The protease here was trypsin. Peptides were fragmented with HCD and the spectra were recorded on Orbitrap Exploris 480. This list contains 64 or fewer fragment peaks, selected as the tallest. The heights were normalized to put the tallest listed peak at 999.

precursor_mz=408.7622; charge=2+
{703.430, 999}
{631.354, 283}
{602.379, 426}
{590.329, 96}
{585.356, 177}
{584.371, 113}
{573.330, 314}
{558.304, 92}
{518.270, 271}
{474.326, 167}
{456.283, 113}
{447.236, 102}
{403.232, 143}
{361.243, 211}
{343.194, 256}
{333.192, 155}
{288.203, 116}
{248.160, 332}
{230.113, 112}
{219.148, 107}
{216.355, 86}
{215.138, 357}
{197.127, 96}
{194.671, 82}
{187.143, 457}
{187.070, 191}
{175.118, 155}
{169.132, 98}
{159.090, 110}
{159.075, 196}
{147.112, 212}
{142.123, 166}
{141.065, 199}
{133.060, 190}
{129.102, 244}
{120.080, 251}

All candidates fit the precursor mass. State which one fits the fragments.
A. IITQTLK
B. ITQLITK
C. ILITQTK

B, ITQLITK. The number of matched b and y ions is 4 for A, 9 for B and 3 for C.

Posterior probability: 99%
Peak labels: 703.43 [y6+]; 187.14 [a2+]; 602.38 [y5+]; 215.14 [b2+]; 248.16 [y2+]; 343.19 [b3+]; 129.10 [y1-H2O+]; 147.11 [y1+]; 361.24 [y3+]; 585.36 [y5-NH3+]; 474.33 [y4+]; 584.37 [y5-H2O+]; 456.28 [b4+]; 230.11 [internal TQ]; 197.13 [b2-H2O+]